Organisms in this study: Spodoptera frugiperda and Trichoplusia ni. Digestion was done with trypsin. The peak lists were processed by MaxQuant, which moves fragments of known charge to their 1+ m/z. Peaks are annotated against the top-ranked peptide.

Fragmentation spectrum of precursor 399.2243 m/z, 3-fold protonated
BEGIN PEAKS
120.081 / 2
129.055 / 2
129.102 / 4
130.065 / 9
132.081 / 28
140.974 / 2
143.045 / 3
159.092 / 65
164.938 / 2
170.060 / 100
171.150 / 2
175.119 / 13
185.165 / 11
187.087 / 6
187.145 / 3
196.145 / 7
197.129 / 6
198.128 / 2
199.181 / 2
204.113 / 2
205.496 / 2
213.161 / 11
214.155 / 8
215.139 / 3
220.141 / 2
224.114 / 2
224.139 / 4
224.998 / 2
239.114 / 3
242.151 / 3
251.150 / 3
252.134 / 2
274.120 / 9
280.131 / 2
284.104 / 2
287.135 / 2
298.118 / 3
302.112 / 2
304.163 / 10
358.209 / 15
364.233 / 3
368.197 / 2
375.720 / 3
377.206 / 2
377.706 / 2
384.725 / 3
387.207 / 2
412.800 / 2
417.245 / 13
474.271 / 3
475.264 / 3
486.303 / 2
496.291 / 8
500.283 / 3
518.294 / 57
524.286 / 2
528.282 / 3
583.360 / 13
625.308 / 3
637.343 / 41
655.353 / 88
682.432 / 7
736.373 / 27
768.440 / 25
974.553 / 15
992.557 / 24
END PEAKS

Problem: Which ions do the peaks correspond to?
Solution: y1 = 175.119; y2 = 304.163; y3 = 417.245; y4 = 518.294; y5 = 655.353; y6 = 768.440; y6++ = 384.725; y2-NH3 = 287.135; y4-H2O = 500.283; y5-H2O = 637.343; y6-H2O++ = 375.720; y8-NH3 = 992.557; y8-H2O++ = 496.291; b2-NH3 = 298.118; b4-NH3 = 524.286; internal-TI-CO = 187.145; internal-TI-H2O = 197.129; internal-QL-CO = 214.155; internal-TI = 215.139; internal-HT = 239.114; internal-QL = 242.151; internal-IH = 251.150; internal-LIH = 364.233; immonium W = 159.092

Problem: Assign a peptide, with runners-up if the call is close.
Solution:
  WQLIHTIER	99%

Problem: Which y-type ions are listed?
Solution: y1, y2, y3, y4, y5 and y6.